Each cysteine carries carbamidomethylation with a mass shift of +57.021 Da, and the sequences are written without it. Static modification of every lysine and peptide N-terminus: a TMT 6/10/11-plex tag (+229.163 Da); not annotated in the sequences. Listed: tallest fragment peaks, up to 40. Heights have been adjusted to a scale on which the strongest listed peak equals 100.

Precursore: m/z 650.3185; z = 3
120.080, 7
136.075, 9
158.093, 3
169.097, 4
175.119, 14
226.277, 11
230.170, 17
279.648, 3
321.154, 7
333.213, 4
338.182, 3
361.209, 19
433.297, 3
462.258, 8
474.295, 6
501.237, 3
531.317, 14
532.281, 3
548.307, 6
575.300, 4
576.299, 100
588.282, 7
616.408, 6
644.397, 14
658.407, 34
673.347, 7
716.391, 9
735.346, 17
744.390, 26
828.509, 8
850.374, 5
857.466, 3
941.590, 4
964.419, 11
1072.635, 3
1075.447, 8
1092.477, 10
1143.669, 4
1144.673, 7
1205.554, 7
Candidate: MTNPAIQNDFSYYR, probability 99%
Precursor mass error: -0.8 ppm
Source protein: CYFIP-related Rac1 interactor B (CYRIB, Q9NUQ9)
Residues: 147-160
Measured neutral mass: 1947.934 Da
Residues the ladder does not order: none
Ion assignments: {"120.08": "imm(F)", "136.08": "imm(Y)", "158.09": "y(1)-NH3", "169.10": "internal PA", "175.12": "y(1)", "230.17": "intact tag", "321.15": "y(2)-NH3", "333.21": "a(1)", "338.18": "y(2)", "361.21": "b(1)", "462.26": "b(2)", "501.24": "y(3)", "548.31": "a(3)", "576.30": "b(3)", "588.28": "y(4)", "673.35": "b(4)", "716.39": "a(5)", "735.35": "y(5)", "744.39": "b(5)", "850.37": "y(6)", "857.47": "b(6)", "964.42": "y(7)", "1075.45": "y(8)-NH3", "1092.48": "y(8)", "1205.55": "y(9)"}

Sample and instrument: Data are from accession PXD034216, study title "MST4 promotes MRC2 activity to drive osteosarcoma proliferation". Species of origin: Homo sapiens. Sample details: strain: SaOS-2; material: osteosarcoma cells; tmt mix: MST4 overexpression and empty vector control, three replicates each. Protease used: trypsin. MS2 spectra: HCD, acquired on Orbitrap Fusion.